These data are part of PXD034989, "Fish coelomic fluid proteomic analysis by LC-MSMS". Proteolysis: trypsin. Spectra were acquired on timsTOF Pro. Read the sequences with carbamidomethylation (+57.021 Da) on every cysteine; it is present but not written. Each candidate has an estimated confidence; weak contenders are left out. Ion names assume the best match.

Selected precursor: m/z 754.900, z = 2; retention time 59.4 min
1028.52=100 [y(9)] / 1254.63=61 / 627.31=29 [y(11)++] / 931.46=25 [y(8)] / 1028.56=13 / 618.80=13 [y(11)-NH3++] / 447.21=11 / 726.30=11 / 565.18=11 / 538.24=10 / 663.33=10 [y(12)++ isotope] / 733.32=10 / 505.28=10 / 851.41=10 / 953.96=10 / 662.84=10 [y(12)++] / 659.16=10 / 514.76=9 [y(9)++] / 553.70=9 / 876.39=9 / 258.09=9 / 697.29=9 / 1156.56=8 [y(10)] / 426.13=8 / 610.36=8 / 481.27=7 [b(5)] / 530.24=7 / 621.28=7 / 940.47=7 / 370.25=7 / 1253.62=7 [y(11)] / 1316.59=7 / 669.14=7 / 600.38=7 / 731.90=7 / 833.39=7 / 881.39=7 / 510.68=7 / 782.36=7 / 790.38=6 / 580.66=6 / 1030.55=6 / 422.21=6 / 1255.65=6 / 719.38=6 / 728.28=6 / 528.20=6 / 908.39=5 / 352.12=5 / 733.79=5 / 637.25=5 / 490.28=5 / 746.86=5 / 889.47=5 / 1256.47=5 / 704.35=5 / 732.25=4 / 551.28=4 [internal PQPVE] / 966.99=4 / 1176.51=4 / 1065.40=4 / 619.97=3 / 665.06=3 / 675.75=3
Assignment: LAAPQPVEGWEGVR
Posterior probability: 90%
Mods: none | Formula: C68H105N19O20 | Intensity explained: 35% | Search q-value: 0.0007 | Protein: Carboxylic ester hydrolase (ces2b, A0A8D0AH07) | Location: 70-83 | Order taken from the database: L1-A2, V7-R14